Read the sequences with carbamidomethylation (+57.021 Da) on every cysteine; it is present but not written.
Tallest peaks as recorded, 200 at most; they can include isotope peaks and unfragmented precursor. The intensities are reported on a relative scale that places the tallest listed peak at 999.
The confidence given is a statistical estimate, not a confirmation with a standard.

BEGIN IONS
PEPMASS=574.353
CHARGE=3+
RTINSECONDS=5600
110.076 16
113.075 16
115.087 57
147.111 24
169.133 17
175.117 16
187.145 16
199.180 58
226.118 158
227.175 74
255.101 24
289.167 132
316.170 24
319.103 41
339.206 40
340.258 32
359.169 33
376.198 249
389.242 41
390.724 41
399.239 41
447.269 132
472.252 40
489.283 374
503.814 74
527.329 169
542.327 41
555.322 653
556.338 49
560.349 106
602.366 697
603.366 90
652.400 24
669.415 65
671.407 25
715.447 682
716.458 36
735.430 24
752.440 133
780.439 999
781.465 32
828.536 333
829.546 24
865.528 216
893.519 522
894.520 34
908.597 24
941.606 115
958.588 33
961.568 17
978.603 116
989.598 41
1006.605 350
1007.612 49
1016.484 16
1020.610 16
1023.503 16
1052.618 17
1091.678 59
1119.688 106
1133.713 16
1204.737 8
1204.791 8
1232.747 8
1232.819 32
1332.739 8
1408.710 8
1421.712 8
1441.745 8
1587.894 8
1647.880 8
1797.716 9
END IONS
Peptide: RLEGVPQILILLSGGR
Assignment confidence: confident, 99%
PTMs: none
Formula: C77H137N23O21
Calculated mass: 1720.0359 Da
Bond coverage: 10 of 15
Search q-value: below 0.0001
Matched peaks: 175.117 (y1); 199.180 (internal IL-CO); 226.118 (internal PQ); 227.175 (internal IL); 289.167 (y3); 339.206 (internal PQI); 359.169 (y4-NH3); 376.198 (y4); 390.724 (b7++); 399.239 (b3); 447.269 (b8++); 472.252 (y5-NH3); 489.283 (y5); 503.814 (b9++); 527.329 (a5); 555.322 (b5); 560.349 (b10++); 602.366 (y6); 603.366 (y6 isotope); 715.447 (y7); 780.439 (b7); 828.536 (y8); 829.546 (y8 isotope); 865.528 (a8); 893.519 (b8); 894.520 (b8 isotope); 941.606 (y9); 989.598 (b9-NH3); 1006.605 (b9); 1007.612 (b9 isotope); 1119.688 (b10)

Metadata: The material is from Cyprinus carpio. The sample: material: skin mucus; treatment: non-exposed control; group: non-exposed control. Digested with trypsin. Instrument used: TripleTOF 5600.